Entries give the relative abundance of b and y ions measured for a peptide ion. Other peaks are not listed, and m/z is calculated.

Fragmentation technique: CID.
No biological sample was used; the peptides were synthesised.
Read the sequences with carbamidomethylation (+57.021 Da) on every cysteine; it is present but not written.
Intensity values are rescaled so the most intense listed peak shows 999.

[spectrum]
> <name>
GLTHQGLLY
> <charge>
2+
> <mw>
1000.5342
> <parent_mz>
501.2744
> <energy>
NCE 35
# m/e,int,Annotation
171.113,11,b2
182.081,410,y1
269.143,1,b5^2
272.160,7,b3
295.165,279,y2
354.195,26,b7^2
365.698,3,y6^2
408.249,14,y3
409.219,42,b4
410.737,305,b8^2
416.222,20,y7^2
465.271,34,y4
472.764,21,y8^2
537.278,20,b5
593.329,21,y5
594.299,28,b6
707.383,376,b7
730.388,16,y6
820.468,999,b8
831.436,53,y7

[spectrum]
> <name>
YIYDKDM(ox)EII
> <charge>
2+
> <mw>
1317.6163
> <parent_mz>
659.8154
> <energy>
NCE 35
# m/e,int,Annotation
245.186,48,y2
277.155,196,b2
342.174,7,b5^2
374.229,15,y3
440.210,48,y7^2
440.218,48,b3
473.205,9,b7^2
521.264,51,y4
521.742,51,y8^2
537.726,248,b8^2
555.245,53,b4
578.284,38,y9^2
594.268,999,b9^2
636.291,52,y5
683.340,28,b5
764.386,32,y6
798.367,37,b6
879.413,66,y7
945.402,49,b7
1042.476,446,y8
1074.445,260,b8
1155.560,4,y9
1187.529,77,b9

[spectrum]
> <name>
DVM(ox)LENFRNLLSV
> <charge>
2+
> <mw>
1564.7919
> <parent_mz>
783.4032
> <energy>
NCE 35
# m/e,int,Annotation
318.202,21,y3
351.219,1,y6^2
362.138,21,b3
431.286,4,y4
475.222,16,b4
511.242,3,b8^2
545.329,13,y5
546.296,5,y9^2
568.264,53,b9^2
602.838,22,y10^2
604.265,35,b5
624.806,521,b10^2
676.356,44,y11^2
681.348,999,b11^2
701.430,59,y6
718.308,47,b6
724.864,549,b12^2
848.499,36,y7
865.376,29,b7
962.542,43,y8
1021.477,40,b8
1091.584,21,y9
1135.520,24,b9
1204.668,16,y10
1248.604,120,b10
1351.704,3,y11
1361.688,98,b11
1448.720,1,b12
1450.772,1,y12